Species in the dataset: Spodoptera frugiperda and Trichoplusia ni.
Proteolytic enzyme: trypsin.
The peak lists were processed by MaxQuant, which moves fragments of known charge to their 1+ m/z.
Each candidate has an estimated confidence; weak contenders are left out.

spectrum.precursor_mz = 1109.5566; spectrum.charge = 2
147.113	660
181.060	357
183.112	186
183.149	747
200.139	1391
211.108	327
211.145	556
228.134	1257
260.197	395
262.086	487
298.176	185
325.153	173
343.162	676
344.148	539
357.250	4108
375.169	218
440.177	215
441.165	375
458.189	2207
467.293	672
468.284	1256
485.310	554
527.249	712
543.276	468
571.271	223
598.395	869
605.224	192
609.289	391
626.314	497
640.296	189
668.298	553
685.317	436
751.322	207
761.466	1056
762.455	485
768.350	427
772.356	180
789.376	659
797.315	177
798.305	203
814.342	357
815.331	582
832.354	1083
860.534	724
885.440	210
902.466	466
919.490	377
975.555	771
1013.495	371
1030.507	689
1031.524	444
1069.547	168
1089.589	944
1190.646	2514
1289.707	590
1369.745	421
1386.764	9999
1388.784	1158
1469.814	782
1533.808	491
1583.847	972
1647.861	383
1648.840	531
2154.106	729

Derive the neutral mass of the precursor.
2217.099 Da, from (m/z − 1.00728) × 2.

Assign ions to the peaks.
147.113: y(1) +K; 260.197: y(2) +I; 357.250: y(3) +P; 485.310: y(4) +Q; 598.395: y(5) +L; 761.466: y(6) +Y; 860.534: y(7) +V; 975.555: y(8) +D; 1089.589: y(9) +N; 1190.646: y(10) +T; 1289.707: y(11) +V; 1386.764: y(12) +P; 1533.808: y(13) +M(ox); 1647.861: y(14) +N; 228.134: b(2) +NL; 343.162: b(3) +D; 458.189: b(4) +D; 571.271: b(5) +L; 685.317: b(6) +N; 832.354: b(7) +M(ox); 468.284: y(4)-17; 1369.745: y(12)-17; 1583.847: y(14)-64; 211.108: b(2)-17; 325.153: b(3)-18; 440.177: b(4)-18; 441.165: b(4)-17; 668.298: b(6)-17; 768.350: b(7)-64; 814.342: b(7)-18; 815.331: b(7)-17; 200.139: a(2); 543.276: a(5); 183.149: internal PI-28; 211.145: internal PI; 262.086: internal NM(ox); 298.176: internal PVT; 344.148: internal LDD; 375.169: internal LNM(ox); 527.249: internal PVTND; 626.314: internal PVTNDV

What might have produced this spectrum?
NLDDLNM(ox)PVTNDVYLQPIK (firm)

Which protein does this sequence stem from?
Uncharacterized protein LOC113505954 (LOC113505954, A0A7E5WWU7, Trichoplusia ni), residues 310 to 328.

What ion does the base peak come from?
At m/z 1386.764 the ion is y(12), which denotes the last 12 residues (PVTNDVYLQPIK), charge 1+.

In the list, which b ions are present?
b2, b3, b4, b5, b6 and b7.